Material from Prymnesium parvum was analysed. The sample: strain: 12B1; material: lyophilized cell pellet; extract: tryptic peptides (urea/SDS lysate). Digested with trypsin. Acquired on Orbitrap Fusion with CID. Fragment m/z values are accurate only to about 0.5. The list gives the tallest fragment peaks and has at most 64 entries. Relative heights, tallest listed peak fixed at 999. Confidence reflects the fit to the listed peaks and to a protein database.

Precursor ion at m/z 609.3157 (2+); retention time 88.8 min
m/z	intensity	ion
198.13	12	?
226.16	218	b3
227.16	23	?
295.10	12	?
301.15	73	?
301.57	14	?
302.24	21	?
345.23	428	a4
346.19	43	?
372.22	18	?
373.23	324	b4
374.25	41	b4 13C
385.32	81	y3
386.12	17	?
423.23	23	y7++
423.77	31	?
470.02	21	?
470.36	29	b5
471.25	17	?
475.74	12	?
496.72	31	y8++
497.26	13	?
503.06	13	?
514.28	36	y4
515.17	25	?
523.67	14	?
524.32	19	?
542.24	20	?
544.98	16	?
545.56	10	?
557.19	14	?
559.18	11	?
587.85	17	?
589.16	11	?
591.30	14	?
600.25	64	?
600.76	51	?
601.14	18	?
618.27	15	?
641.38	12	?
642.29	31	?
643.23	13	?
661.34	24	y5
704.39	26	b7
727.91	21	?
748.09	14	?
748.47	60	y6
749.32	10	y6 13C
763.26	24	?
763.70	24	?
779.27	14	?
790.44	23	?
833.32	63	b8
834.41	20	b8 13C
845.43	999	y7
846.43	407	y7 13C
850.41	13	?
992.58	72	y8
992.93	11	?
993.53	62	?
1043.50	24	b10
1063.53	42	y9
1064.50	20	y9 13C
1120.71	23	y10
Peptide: PGAFPSFEPIR
Estimated confidence: very strong, 99%
Elemental formula: C58H84N14O15
Theoretical neutral mass: 1216.6241 Da
Precursor mass error: -5.9 ppm
Share of listed intensity explained: 77%
Cleavages seen: 9 of 10
Taxon: Prymnesium parvum
Neutral mass: 1216.617 Da
Order not fixed by the main ion series: P9-I10